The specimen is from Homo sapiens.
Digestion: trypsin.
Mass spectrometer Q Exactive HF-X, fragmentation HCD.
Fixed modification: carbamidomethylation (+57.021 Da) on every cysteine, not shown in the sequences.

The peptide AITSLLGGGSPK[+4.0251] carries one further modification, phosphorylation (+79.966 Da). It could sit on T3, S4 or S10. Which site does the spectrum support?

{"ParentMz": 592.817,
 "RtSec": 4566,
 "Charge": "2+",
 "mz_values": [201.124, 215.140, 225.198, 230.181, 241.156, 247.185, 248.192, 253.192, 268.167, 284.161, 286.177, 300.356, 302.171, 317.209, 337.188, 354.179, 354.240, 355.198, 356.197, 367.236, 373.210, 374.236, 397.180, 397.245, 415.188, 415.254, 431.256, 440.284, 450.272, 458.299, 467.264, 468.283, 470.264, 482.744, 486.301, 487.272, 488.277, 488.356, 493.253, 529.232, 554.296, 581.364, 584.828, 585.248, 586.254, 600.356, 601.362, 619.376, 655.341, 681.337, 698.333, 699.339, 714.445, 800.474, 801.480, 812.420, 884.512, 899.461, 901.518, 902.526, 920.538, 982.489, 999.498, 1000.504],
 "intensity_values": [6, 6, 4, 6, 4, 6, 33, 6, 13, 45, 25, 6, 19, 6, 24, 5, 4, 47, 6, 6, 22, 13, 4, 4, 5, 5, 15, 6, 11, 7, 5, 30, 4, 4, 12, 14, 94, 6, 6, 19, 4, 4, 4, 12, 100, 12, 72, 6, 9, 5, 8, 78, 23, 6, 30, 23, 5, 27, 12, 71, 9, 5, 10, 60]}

AITSLLGGGS[+79.9663]PK[+4.0251], with S10 as the site. Looking at y6 at 586.254, y7 at 699.339 and y8 at 812.420, the match is with S10, not with S4. Take y6 at 586.254, y7 at 699.339 and y9 at 899.461: this evidence fits S10 and not T3.

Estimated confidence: 0.99
Labelled peaks: internal SL (201.124) | internal IT (215.140) | y2-H2O (230.181) | y2 (248.192) | b3-H2O (268.167) | internal ITS-H2O (284.161) | b3 (286.177) | internal ITS (302.171) | y3-H3PO4 (317.209) | b4-H2O (355.198) | b4 (373.210) | y4-H3PO4 (374.236) | y3-H2O (397.180) | y3 (415.188) | internal ITSL (415.254) | y5-H3PO4 (431.256) | b5-H2O (468.283) | y6-H3PO4 (488.277) | y5 (529.232) | b6-H2O (581.364) | y6 (586.254) | y7-H3PO4 (601.362) | y7 (699.339) | y8-H3PO4 (714.445) | y9-H3PO4 (801.480) | y8 (812.420) | y9 (899.461) | y10-H3PO4 (902.526) | y10-H2O (982.489) | y10 (1000.504)